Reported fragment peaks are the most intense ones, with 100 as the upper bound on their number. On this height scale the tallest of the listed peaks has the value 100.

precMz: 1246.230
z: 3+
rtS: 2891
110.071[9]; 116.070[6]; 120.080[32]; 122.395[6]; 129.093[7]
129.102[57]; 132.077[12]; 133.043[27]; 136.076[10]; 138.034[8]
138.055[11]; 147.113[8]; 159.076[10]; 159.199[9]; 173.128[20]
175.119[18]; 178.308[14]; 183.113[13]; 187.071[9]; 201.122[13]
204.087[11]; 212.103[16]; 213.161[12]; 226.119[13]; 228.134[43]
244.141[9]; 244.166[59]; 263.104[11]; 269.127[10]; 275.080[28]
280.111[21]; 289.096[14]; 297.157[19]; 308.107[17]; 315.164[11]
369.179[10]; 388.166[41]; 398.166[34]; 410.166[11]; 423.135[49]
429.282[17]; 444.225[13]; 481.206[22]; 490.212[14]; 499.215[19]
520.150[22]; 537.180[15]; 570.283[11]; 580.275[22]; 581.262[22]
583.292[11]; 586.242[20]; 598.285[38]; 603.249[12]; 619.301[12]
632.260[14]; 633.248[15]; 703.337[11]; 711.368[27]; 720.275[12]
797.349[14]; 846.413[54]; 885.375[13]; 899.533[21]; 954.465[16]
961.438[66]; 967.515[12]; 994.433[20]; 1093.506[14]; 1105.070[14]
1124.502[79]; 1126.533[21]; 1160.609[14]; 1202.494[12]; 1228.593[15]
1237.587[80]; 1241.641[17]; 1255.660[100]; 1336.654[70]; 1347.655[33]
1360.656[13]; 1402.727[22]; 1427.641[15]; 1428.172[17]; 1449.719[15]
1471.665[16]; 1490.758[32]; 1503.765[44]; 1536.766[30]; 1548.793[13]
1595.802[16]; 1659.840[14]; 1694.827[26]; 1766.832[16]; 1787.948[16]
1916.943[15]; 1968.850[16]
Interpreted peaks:
| m/z | ion |
|---|---|
| 147.11 | y1 |
| 244.17 | y2 |
| 429.28 | y4 |
| 846.41 | y7 |
| 961.44 | y8 |
| 1124.50 | y9 |
| 1237.59 | y10 |
| 619.30 | y10^2 |
| 1336.65 | y11 |
| 1536.77 | y13 |
| 1766.83 | y15 |
| 228.13 | b2 |
| 388.17 | b3 |
| 129.10 | y1-H2O |
| 269.13 | internal PNG |
| 297.16 | internal EGK-H2O |
| 315.16 | internal EGK |
| 398.17 | internal PNGE |
| 423.14 | internal C[Carbamidomethyl]FD |
| 499.22 | internal PNGET |
| 598.29 | internal PNGETV |
| 120.08 | imm F |
| 133.04 | imm C(cam) |
| 136.08 | imm Y |
Leading candidate: INC[Carbamidomethyl]FDFSPNGETVISSSDDDSIVLYDC[Carbamidomethyl]QEGKPK - 90%
Bonds covered: 12 of 32
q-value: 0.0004
From protein: WD repeat-containing protein 82 (WDR82, Q6UXN9)
Position in protein: 24-56
Protein's organism: Homo sapiens
Measured neutral mass: 3735.668 Da
Probable co-eluting peptide: RVYATILNAGTNTDGFKEQGVTFPSGDIQEQLIR [z=3] - y1 175.12, y7 899.53, y11 1255.66, y12 1402.73, b14 1490.76

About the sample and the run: The sample was obtained from Homo sapiens. The sample: strain: HEK293T; material: cells; genotype: overexpression of Flag-tagged Amuc_2172; treatment: bait: Flag-Amuc_2172; extract: anti-Flag immunoprecipitation. Proteolytic enzyme: trypsin. Instrument used: Orbitrap Fusion Lumos. Fragmentation used: HCD.